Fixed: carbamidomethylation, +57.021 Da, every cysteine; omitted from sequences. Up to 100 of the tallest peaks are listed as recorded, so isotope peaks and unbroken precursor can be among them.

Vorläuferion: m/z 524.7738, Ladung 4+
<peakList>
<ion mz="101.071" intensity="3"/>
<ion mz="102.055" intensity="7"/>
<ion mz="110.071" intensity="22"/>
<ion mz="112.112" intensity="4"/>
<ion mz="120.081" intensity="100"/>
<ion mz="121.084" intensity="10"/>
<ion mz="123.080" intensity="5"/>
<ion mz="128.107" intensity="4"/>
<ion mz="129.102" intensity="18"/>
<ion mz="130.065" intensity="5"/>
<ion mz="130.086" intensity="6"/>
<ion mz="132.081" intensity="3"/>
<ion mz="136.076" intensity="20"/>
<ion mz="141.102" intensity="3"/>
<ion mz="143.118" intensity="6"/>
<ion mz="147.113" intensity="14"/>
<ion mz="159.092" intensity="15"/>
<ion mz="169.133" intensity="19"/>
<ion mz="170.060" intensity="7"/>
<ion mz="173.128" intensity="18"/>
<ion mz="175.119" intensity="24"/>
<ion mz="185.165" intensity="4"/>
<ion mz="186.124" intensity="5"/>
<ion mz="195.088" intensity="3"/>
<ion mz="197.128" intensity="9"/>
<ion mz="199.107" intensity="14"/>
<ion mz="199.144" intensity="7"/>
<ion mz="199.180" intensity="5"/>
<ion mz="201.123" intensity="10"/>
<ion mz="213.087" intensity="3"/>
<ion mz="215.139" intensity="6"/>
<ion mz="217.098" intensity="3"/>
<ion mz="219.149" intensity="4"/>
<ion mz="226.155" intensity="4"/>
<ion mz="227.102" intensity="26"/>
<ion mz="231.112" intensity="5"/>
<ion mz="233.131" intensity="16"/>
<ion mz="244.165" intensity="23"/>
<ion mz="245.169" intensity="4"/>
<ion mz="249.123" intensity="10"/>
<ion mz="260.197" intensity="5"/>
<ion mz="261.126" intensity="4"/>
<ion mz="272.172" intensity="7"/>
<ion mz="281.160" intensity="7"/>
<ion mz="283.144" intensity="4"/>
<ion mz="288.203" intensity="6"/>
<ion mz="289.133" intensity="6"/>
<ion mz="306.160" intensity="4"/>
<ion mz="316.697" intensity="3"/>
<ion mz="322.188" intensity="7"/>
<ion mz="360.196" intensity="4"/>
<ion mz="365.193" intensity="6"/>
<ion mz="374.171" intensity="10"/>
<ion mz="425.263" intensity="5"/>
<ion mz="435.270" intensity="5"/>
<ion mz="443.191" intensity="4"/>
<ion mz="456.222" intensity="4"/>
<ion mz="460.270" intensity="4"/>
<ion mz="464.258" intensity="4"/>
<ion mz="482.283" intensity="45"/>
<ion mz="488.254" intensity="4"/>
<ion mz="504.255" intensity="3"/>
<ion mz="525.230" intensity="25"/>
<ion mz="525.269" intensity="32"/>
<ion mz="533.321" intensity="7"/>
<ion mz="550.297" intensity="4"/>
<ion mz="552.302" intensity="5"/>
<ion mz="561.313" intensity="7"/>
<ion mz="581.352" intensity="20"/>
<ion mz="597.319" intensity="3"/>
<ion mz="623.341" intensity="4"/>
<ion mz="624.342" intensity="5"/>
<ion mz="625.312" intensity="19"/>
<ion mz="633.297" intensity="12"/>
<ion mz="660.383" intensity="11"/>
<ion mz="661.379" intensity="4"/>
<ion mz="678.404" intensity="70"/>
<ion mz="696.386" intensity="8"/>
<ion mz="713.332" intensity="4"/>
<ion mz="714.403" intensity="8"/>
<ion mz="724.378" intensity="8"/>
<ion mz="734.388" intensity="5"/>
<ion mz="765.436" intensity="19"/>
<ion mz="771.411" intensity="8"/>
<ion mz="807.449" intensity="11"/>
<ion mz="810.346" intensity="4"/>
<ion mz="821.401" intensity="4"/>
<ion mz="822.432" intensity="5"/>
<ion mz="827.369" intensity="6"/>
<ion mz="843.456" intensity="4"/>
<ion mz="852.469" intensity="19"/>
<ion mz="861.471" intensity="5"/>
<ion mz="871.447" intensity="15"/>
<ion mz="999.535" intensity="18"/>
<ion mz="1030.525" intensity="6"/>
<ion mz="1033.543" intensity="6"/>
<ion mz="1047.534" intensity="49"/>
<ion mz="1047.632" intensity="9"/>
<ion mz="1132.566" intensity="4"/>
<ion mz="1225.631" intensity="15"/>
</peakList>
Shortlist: {"M[Oxidation]LVQHVFPEFSSPVGHLR": "99%"}
Modified residues: oxidation on M1 | Formula: C96H146N26O25S | Calculated monoisotopic mass: 2095.0673 Da | Precursor mass error: -0.6 ppm | Matched intensity: 53% | Backbone bonds with an ion: 15 of 17 | Neutral mass: 2095.066 Da | Order not shown by the fragments: M1-L2, P8-E9
Labelled peaks:
imm(Q)	101.071
imm(E)	102.055
imm(H)	110.071
imm(F)	120.081
imm(F) isotope	121.084
y1+	175.119
internal GH	195.088
b2-CH4SO+	197.128
internal PE-CO	199.107
internal PE	227.102
a2+	233.131
b2+	261.126
y2+	288.203
b3+	360.196
internal VQH	365.193
internal FPE	374.171
y3+	425.263
internal VQHV	464.258
y4+	482.283
b4+	488.254
b5-CH4SO+	561.313
y5+	581.352
a5+	597.319
b5+	625.312
b6-CH4SO+	660.383
y6-NH3+	661.379
y6+	678.404
a6+	696.386
b6+	724.378
y7+	765.436
b7-CH4SO+	807.449
a7+	843.456
y8+	852.469
b7+	871.447
y9+	999.535
b9-CH4SO+	1033.543
y11+	1225.631

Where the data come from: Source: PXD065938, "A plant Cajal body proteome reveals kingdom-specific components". The analysed material came from Nicotiana benthamiana. Recorded for this sample: material: leaf nuclear fractions and isolated Cajal bodies; extract: fluorescence-activated sorted nuclei and particles, crosslink reversed; method: label-free, Orbitrap Exploris 480, top20 HCD; pooled peak list. Protease for the digest: trypsin. The software merged each recognised isotope cluster into one peak at charge 1.